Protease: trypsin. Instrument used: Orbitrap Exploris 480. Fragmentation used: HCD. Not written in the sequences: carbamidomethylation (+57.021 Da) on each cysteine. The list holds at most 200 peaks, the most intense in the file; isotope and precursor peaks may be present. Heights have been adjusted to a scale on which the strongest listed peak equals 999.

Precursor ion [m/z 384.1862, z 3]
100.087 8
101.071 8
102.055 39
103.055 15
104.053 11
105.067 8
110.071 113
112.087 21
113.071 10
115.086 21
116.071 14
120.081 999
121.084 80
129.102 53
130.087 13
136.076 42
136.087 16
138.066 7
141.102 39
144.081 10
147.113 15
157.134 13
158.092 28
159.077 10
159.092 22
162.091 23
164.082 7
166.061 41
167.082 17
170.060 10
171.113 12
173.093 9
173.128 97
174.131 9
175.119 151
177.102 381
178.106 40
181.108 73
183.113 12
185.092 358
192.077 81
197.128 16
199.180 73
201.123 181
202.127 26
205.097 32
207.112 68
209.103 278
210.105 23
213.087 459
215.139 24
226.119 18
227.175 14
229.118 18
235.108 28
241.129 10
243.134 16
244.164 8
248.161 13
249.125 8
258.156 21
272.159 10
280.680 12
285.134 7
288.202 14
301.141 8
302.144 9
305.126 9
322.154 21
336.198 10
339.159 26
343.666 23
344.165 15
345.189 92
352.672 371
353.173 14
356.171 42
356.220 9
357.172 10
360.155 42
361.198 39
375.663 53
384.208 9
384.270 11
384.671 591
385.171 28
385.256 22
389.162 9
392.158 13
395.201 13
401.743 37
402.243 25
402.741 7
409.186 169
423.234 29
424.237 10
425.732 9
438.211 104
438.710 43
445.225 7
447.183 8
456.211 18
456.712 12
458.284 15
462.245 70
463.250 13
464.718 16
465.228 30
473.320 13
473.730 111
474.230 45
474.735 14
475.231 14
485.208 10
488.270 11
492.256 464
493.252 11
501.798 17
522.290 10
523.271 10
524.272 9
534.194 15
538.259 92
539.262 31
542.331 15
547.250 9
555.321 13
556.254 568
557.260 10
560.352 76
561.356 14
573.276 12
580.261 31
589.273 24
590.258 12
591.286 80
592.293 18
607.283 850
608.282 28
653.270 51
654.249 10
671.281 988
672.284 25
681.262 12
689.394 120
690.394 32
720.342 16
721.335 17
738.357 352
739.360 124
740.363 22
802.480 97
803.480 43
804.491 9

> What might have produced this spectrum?
GFAHFETWR (confidence 0.99)

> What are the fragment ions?
175.119	y1
361.198	y2
462.245	y3
591.286	y4
738.357	y5
438.211	y6(2+)
473.730	y7(2+)
205.097	b2
158.092	y1-NH3
573.276	y4-H2O
720.342	y5-H2O
721.335	y5-NH3
538.259	y8-H2O(2+)
177.102	a2
356.171	int(FAH)
102.055	imm. E
110.071	imm. H
112.087	imm. R-NH3
120.081	imm. F
159.092	imm. W
121.084	imm. F 13C
178.106	a2 13C
357.172	int(FAH) 13C
438.710	y6(2+) 13C
463.250	y3 13C
474.230	y7(2+) 13C
474.735	y7(2+) 13C2
592.293	y4 13C
739.360	y5 13C
740.363	y5 13C2
Looks chimeric with: FSIIESGLKR (3+), giving b2 235.108, y4 473.320, y5 560.352, y6 689.394, y7 802.480